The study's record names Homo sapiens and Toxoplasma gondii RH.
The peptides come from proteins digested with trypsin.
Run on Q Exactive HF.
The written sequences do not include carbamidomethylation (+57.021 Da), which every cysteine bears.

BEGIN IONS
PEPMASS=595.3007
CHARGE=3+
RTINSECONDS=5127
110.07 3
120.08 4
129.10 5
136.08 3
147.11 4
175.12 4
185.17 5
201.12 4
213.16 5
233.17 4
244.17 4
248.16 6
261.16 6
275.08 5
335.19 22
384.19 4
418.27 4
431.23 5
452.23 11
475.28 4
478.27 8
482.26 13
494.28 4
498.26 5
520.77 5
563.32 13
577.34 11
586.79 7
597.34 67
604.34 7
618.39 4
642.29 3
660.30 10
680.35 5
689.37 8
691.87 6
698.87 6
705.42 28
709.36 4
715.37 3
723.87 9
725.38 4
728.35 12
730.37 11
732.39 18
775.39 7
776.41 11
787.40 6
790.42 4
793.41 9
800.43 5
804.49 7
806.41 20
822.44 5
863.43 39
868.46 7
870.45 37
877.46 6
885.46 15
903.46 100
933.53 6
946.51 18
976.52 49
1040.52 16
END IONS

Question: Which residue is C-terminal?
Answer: Lysine (K).

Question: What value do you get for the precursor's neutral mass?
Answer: With 1.00728 as the proton mass, (m/z − 1.00728) × 3 = 1782.880 Da.

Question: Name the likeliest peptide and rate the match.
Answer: CNLGTVVHPPFSSGSPK (prob. 0.99)

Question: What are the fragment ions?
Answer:
* 147.11 = y1
* 244.17 = y2
* 709.36 = y7
* 806.41 = y8
* 903.46 = y9
* 452.23 = y9^2
* 1040.52 = y10
* 698.87 = y14^2
* 275.08 = b2
* 129.10 = y1-H2O
* 110.07 = imm H
* 120.08 = imm F

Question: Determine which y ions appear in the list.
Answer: y1, y2, y7, y8, y9, y10 and y14.

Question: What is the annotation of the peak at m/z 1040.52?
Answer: The ion y10 gives the peak at m/z 1040.52; it corresponds to the last 10 residues (HPPFSSGSPK), charge 1+.